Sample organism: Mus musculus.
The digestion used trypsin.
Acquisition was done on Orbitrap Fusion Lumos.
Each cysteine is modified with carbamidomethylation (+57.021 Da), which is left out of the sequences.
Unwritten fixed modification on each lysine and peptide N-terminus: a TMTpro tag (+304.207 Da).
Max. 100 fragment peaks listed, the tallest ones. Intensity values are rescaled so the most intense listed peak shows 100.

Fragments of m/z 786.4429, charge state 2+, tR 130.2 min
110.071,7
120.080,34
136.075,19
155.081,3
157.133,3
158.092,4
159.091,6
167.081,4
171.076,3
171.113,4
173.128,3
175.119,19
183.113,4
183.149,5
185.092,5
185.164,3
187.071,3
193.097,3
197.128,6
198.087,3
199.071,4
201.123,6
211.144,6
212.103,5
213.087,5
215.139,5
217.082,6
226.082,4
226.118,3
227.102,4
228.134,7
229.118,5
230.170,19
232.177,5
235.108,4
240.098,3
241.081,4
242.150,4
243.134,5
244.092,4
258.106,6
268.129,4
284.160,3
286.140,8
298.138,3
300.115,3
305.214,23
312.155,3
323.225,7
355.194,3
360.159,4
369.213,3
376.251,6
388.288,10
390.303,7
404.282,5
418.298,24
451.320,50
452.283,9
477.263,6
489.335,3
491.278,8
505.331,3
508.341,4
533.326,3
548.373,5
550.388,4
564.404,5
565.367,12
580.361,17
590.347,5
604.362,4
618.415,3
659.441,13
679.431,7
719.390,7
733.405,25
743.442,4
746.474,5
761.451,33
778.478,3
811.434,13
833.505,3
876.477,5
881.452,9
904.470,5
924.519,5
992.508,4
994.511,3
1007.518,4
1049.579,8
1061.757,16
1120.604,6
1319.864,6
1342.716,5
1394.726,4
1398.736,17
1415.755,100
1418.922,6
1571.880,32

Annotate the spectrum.
y1 +R at 175.12, y7 at 761.45, y8 +D at 876.48, y9 +M at 1007.52, y10 +I at 1120.60, b1 +F at 452.28, b2 +I at 565.37, b4 +MD at 811.43, b5 +L at 924.52, y1-17 at 158.09, y7-18 at 743.44, parent at 1571.88, immonium F at 120.08, whole tag at 305.21

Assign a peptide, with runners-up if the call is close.
FIMDLVSSLSR, probability 0.99

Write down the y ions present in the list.
y1, y7, y8, y9 and y10.